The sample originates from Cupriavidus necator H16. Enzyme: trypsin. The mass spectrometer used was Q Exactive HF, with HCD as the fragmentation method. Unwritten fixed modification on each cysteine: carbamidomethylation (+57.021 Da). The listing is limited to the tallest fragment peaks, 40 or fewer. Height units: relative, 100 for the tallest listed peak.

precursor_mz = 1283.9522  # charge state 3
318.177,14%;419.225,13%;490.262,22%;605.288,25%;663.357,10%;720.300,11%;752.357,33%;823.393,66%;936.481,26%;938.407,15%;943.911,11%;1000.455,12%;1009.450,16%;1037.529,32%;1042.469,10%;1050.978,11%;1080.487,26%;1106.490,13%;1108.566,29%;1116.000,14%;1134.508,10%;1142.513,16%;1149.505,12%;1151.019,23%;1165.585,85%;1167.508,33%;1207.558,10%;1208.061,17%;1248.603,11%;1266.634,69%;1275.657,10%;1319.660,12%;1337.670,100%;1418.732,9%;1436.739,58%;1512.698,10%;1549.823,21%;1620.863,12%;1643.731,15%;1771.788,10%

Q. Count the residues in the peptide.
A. Peptide length = 39 residues.

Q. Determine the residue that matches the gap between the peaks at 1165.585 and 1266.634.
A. The spacing of 101.049 matches threonine (T), whose residue mass is 101.048.

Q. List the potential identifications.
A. {"AQGAVHVCN[Deamidated]AASPTFMQDLTEALVATGATIAFDATGGGK": 0.98}

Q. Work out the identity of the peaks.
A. 1337.670 (y15) | 1165.585 (y13) | 1266.634 (y14) | 823.393 (b8) | 1436.739 (y16) | 752.357 (y8) | 1037.529 (y11) | 1108.566 (y12) | 936.481 (y10) | 1080.487 (b11) | 605.288 (y7) | 1151.019 (b22 2+) | 490.262 (y6) | 1549.823 (y17) | 1208.061 (b23 2+ isotope) | 1142.513 (b22-NH3 2+) | 1009.450 (b10) | 938.407 (b9) | 1643.731 (b16) | 318.177 (y4) | 419.225 (y5) | 1106.490 (b21-H2O 2+) | 1620.863 (y18) | 1319.660 (y15-H2O) | 1000.455 (b19 2+) | 1149.505 (b12-H2O) | 943.911 (b18 2+) | 720.300 (internal PTFMQD) | 1050.978 (b20 2+) | 1042.469 (b20-NH3 2+) | 1512.698 (b15) | 1207.558 (b23 2+) | 663.357 (b7) | 1771.788 (b17) | 1418.732 (y16-H2O)

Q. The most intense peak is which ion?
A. Ion y15 is the peak at m/z 1337.670: the last 15 residues (ATGATIAFDATGGGK), charge 1+.

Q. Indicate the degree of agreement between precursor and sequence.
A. The error is 0.0 ppm relative to the theoretical m/z of 1283.9523.

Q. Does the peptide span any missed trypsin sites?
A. Missed cleavages: none.

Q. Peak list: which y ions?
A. y4, y5, y6, y7, y8, y10, y11, y12, y13, y14, y15, y16, y17 and y18.